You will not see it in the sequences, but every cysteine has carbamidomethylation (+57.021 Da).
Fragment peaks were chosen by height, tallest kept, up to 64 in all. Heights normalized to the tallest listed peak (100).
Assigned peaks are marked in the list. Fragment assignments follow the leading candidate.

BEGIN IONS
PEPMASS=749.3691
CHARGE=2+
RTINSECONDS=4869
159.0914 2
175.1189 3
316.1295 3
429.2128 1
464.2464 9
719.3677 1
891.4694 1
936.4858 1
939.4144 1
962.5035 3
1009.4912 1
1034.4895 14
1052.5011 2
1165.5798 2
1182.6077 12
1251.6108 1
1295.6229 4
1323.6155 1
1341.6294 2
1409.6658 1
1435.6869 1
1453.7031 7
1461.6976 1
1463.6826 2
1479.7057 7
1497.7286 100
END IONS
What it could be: unidentified

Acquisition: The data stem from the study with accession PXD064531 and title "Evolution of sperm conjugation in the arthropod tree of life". The study traces how sperm conjugation evolved across arthropods and uses comparative proteomics of spermatostyles (sperm conjugate structures) from true bugs to test for molecular convergence with beetles. Spermatostyles pooled from several males were prepared in two replicate samples per species, each split into four gel slices. Sample details: organism: Cuerna striata; material: spermatostyles (pooled from several males); extract: SDS-PAGE gel slice, in-gel tryptic digest; fraction: gel slice 4. Enzyme used for proteolysis: trypsin. Measurements were performed with Orbitrap Fusion Lumos as the instrument.